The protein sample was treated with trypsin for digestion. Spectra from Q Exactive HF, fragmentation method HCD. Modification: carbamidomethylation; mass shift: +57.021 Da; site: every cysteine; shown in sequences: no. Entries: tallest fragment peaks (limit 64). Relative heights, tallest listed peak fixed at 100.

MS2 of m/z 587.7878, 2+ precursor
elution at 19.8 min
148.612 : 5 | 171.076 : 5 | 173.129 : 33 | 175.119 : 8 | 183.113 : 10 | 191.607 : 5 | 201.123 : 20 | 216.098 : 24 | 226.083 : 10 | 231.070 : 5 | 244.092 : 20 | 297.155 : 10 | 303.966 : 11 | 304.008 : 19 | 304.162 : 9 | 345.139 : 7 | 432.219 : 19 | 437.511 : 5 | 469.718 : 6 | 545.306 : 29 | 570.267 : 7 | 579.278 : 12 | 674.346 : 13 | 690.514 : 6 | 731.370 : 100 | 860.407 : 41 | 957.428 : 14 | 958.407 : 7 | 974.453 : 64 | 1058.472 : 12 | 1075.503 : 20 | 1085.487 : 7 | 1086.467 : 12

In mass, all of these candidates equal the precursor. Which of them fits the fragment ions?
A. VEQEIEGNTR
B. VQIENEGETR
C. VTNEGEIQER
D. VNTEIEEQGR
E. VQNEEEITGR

VTNEGEIQER, candidate C.

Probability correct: 99%
What each peak is: 173.129 a2 | 175.119 y1 | 183.113 b2-18 | 201.123 b2 | 216.098 internal-TN | 226.083 internal-NE-18 | 244.092 internal-NE | 297.155 b3-18 | 304.162 y2 | 345.139 internal-TNE | 432.219 y3 | 545.306 y4 | 579.278 prec-17^2 | 674.346 y5 | 731.370 y6 | 860.407 y7 | 957.428 y8-17 | 974.453 y8 | 1058.472 y9-17 | 1075.503 y9